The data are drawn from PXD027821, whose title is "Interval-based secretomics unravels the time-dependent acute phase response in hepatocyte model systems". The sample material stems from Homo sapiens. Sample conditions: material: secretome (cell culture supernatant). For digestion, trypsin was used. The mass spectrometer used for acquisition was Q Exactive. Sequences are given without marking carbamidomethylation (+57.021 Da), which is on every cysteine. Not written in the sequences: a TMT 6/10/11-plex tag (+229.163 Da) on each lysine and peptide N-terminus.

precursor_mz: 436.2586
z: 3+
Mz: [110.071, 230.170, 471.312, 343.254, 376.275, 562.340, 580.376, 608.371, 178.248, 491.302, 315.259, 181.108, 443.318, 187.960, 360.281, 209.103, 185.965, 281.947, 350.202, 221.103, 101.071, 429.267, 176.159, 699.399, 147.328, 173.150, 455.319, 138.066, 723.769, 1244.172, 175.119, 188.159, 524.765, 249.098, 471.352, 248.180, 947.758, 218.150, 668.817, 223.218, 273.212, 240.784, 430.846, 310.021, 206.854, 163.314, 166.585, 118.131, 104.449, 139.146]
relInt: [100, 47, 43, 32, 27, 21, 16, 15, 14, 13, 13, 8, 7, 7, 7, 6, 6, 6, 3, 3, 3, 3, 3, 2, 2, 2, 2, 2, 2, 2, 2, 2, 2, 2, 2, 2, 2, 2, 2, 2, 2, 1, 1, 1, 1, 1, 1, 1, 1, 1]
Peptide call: LQHHADK
Posterior probability: 0.99
Modified residues: only the fixed ones
Calculated mass: 1305.7559 Da
Share of listed intensity explained: 80%
Bond coverage: 6 of 6
Protein: Triple functional domain protein (TRIO, O75962)
Residues: 828-834
Species: Homo sapiens
Interpreted peaks:
- 110.071: immonium H
- 230.170: whole tag
- 471.312: b2
- 343.254: b1
- 376.275: y1
- 562.340: y3
- 580.376: a3
- 608.371: b3
- 491.302: y2
- 315.259: a1
- 181.108: int. HA-CO
- 443.318: a2
- 209.103: int. HA
- 350.202: y4^2+
- 101.071: immonium Q
- 699.399: y4